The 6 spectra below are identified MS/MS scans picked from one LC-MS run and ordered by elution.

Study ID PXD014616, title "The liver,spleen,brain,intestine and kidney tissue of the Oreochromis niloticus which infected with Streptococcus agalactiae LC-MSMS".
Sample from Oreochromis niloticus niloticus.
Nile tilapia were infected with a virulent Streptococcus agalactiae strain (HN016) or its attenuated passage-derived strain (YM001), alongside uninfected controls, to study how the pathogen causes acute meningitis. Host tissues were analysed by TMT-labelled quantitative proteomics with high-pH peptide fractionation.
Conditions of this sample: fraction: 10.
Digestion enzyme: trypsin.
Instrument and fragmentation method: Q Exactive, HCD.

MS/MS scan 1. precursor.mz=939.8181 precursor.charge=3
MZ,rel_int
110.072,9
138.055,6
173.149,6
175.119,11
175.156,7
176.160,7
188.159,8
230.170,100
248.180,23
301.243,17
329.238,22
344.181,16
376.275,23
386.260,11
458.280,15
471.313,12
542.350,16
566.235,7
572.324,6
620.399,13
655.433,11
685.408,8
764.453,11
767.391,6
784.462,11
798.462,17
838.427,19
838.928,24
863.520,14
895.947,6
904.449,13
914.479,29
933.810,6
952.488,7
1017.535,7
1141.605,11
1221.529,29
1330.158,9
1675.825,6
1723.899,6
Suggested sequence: [TMT6plex]-VEGGLNDLNPK[TMT6plex]PENMAISC[Carbamidomethyl]GSR at M+1 (0.90)
Monoisotopic mass: 2815.4362 Da | Taxon: Oreochromis niloticus | Order taken from the database: N6-D7, L8-N9, P10-K11, P12-I17, S18-S21
Peak annotations: y_1 = 175.119, y_5 = 566.235, y_11 = 1221.529, y_13(2+) = 838.427, b_1 = 329.238, b_2 = 458.280, b_4 = 572.324, b_5 = 685.408, b_7 = 914.479, b_9 = 1141.605, b_11(2+) = 798.462, a_1 = 301.243, precursor-17(3+) = 933.810, cleaved tag = 230.170, y_13(2+) 13C = 838.928

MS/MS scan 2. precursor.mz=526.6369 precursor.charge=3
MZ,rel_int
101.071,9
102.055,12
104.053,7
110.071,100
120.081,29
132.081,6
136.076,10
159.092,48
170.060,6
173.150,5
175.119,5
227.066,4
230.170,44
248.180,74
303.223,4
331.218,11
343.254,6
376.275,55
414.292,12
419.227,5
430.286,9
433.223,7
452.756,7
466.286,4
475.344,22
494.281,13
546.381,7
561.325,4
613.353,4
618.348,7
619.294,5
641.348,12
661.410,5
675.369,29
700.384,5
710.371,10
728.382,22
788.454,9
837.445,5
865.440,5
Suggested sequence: [TMT6plex]-TVMGGLEN[Deamidated]AVK[TMT6plex] (0.99)
Monoisotopic mass: 1576.8900 Da | Order taken from the database: none
Peak annotations: y_1 = 376.275, y_2 = 475.344, y_3 = 546.381, y_4 = 661.410, b_1 = 331.218, b_2 = 430.286, b_3 = 561.325, b_4 = 618.348, b_5 = 675.369, b_6 = 788.454, a_1 = 303.223, imm(E) = 102.055, imm(M) = 104.053, cleaved tag = 230.170

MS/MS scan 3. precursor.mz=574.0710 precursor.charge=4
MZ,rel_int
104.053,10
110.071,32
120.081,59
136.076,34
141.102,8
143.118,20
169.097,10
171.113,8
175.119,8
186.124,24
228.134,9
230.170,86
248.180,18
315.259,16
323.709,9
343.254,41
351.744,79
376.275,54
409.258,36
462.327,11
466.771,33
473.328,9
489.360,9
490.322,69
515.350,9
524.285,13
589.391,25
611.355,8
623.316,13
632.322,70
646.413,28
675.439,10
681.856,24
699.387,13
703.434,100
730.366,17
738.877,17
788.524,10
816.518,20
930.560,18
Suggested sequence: [TMT6plex]-LFVGGLNVDTDDDGLRK[TMT6plex] at M+1 (0.99)
Monoisotopic mass: 2291.2527 Da | Taxon: Oreochromis niloticus | Order taken from the database: D9-T10, G14-R16
Peak annotations: y_1 = 376.275, y_4(2+) = 351.744, y_5(2+) = 409.258, y_6(2+) = 466.771, y_7(2+) = 524.285, y_9(2+) = 632.322, y_10(2+) = 681.856, y_11(2+) = 738.877, b_1 = 343.254, b_2 = 490.322, b_3 = 589.391, b_4 = 646.413, b_5 = 703.434, b_6 = 816.518, b_7 = 930.560, y_2-17 = 515.350, y_9-18(2+) = 623.316, y_11-17(2+) = 730.366, a_1 = 315.259, a_2 = 462.327, a_5 = 675.439, a_6 = 788.524, int GL-28 = 143.118, int GL = 171.113, int LN = 228.134, imm(F) = 120.081, cleaved tag = 230.170

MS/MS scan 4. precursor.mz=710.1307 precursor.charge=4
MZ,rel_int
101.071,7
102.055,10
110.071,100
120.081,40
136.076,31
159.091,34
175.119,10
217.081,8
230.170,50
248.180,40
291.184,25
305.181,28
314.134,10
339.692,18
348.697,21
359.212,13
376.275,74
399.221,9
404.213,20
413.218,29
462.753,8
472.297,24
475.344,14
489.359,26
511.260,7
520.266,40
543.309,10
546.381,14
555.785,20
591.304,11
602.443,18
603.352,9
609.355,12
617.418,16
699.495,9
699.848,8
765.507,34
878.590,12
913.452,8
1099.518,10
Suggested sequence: [TMT6plex]-ELHSEVDAAFSYENHLYLIK[TMT6plex] at M+1 (0.95)
Monoisotopic mass: 2835.4849 Da | Taxon: Oreochromis niloticus | Order taken from the database: F10-H15
Peak annotations: y_1 = 376.275, y_2 = 489.359, y_3 = 602.443, y_4 = 765.507, y_5 = 878.590, b_1 = 359.212, b_2 = 472.297, b_3 = 609.355, b_3(2+) = 305.181, b_4(2+) = 348.697, b_5(2+) = 413.218, b_6(2+) = 462.753, b_7(2+) = 520.266, b_8(2+) = 555.785, b_9(2+) = 591.304, b_4-18(2+) = 339.692, b_5-18(2+) = 404.213, b_7-18(2+) = 511.260, int SE = 217.081, imm(E) = 102.055, imm(H) = 110.071, imm(F) = 120.081, imm(Y) = 136.076, cleaved tag = 230.170

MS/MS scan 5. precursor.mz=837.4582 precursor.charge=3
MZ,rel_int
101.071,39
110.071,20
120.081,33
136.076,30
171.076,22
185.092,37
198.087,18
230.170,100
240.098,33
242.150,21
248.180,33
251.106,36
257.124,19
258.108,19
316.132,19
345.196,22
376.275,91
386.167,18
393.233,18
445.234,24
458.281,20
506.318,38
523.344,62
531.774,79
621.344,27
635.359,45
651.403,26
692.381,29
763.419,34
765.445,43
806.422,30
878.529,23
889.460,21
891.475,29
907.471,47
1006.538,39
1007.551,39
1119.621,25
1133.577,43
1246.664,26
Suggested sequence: [TMT6plex]-YLEQQNGALQQELNQFK[TMT6plex] at M+1 (0.98)
Monoisotopic mass: 2508.3378 Da | Taxon: Oreochromis niloticus | Order taken from the database: N6-A8, Q10-E12
Peak annotations: y_1 = 376.275, y_2 = 523.344, y_3 = 651.403, y_4 = 765.445, y_5 = 878.529, b_1 = 393.233, b_2 = 506.318, b_3 = 635.359, b_4 = 763.419, b_5 = 891.475, b_8 = 1133.577, b_9 = 1246.664, int GAL = 242.150, int EQQ = 386.167, imm(Q) = 101.071, imm(F) = 120.081, imm(Y) = 136.076, cleaved tag = 230.170

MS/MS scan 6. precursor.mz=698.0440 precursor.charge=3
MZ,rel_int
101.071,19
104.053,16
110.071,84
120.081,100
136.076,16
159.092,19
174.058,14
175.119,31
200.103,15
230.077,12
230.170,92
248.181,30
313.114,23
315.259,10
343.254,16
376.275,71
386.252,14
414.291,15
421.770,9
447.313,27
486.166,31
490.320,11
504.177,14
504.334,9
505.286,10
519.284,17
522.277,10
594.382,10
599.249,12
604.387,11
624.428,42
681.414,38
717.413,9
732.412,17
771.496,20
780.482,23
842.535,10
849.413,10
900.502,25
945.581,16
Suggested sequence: [TMT6plex]-IAPLFAQMAADDENK[TMT6plex] (0.99)
Monoisotopic mass: 2091.1076 Da | Taxon: Oreochromis niloticus | Order taken from the database: P3-L4, Q7-A10, D11-E13
Peak annotations: y_1 = 376.275, y_2 = 490.320, y_5 = 849.413, b_1 = 343.254, b_2 = 414.291, b_4 = 624.428, b_5 = 771.496, b_6 = 842.535, a_1 = 315.259, imm(Q) = 101.071, imm(M) = 104.053, imm(F) = 120.081, cleaved tag = 230.170